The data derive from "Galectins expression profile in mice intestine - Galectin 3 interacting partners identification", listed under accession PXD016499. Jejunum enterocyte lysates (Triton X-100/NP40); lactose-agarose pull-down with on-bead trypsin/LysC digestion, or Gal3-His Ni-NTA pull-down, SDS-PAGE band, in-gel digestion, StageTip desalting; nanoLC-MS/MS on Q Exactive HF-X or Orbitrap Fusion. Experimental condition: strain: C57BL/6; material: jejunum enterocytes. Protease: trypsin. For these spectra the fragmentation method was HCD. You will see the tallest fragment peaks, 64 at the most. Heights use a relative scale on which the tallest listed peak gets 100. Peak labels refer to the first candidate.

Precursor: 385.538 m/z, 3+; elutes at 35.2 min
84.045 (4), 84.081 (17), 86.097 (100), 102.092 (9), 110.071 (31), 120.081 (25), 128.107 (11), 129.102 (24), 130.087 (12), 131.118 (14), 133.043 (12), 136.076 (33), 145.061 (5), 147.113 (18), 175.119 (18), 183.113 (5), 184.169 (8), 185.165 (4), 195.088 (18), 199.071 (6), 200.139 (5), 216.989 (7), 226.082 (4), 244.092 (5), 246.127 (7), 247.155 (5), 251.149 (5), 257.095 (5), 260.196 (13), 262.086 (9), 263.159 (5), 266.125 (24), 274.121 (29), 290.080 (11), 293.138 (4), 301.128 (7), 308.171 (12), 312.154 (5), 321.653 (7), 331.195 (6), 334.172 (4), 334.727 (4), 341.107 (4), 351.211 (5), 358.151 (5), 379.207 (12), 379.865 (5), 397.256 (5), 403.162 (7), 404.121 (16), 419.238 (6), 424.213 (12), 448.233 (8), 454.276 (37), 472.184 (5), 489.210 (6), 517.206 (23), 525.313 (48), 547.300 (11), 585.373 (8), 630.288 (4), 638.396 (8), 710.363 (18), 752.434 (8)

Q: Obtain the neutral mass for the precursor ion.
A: 1153.592 Da, from (m/z − 1.00728) × 3.

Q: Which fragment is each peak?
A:
mz,ion
147.113,y1
260.196,y2
397.256,y3
454.276,y4
525.313,y5
263.159,y5++
638.396,y6
752.434,y7
274.121,b2
403.162,b3
517.206,b4
630.288,b5
129.102,y1-H2O
130.087,y1-NH3
246.127,a2
489.210,a4
379.865,precursor-NH3+++
195.088,int GH
226.082,int EN-H2O
244.092,int EN
251.149,int HL
262.086,int C[+57.0215]E-CO
266.125,int AGH
290.080,int C[+57.0215]E
308.171,int GHL
379.207,int IAGH
404.121,int C[+57.0215]EN
84.045,imm E-H2O
84.081,imm K-NH3
86.097,imm L/I
110.071,imm H
133.043,imm C(cam)

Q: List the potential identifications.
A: LC[+57.0215]ENIAGHLK
Certainty: 99%

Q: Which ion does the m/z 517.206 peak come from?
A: Assignment for m/z 517.206: b4, i.e. the first 4 residues (LCEN), charge 1+.

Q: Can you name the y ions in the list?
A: y1, y2, y3, y4, y5, y6 and y7.